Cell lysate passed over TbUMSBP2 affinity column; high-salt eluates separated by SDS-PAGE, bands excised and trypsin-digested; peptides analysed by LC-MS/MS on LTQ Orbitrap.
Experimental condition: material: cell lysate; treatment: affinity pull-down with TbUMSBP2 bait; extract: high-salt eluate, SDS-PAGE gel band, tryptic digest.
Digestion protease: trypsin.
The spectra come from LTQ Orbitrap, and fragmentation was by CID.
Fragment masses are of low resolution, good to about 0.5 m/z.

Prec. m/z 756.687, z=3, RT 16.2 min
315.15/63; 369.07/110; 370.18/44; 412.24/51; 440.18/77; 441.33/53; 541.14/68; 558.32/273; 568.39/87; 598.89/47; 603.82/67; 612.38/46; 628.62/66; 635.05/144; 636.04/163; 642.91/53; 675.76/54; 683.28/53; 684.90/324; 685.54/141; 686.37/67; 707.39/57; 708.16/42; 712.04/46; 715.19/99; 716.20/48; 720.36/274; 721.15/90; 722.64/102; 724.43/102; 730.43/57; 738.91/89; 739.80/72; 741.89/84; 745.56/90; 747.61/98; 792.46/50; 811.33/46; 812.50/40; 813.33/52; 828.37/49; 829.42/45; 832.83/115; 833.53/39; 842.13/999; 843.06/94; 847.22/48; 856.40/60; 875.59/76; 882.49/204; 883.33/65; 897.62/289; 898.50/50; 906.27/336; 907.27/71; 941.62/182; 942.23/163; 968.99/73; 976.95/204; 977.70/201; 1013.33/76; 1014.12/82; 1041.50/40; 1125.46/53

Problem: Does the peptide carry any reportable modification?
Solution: No, none.

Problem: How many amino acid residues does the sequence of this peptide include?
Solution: 24 residues long.

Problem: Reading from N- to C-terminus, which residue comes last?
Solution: Residue: lysine (K).

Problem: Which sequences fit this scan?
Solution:
  EGEAAQGGEAPKEGEAAQGGEAPK - very high

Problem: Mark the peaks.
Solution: 842.13 -> y18++, 906.27 -> y19++, 684.90 -> y14++, 720.36 -> y15++, 558.32 -> y6+, 882.49 -> b10-H2O+, 976.95 -> y21++, 941.62 -> y20++, 369.07 -> b4-H2O+, 747.61 -> b16-H2O++, 440.18 -> b5-H2O+, 315.15 -> y3+, 683.28 -> b8-NH3+, 813.33 -> y17++, 828.37 -> y9+, 1041.50 -> y22++

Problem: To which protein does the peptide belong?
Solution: DUF4201 domain-containing protein (Tb11.02.0210, Q386P9), residues 366 to 389.

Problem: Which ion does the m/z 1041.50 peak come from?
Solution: The m/z 1041.50 peak is y22++, meaning the last 22 residues (EAAQGGEAPKEGEAAQGGEAPK), charge 2+.

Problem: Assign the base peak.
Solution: The ion y18++ gives the peak at m/z 842.13; it corresponds to the last 18 residues (GGEAPKEGEAAQGGEAPK), charge 2+.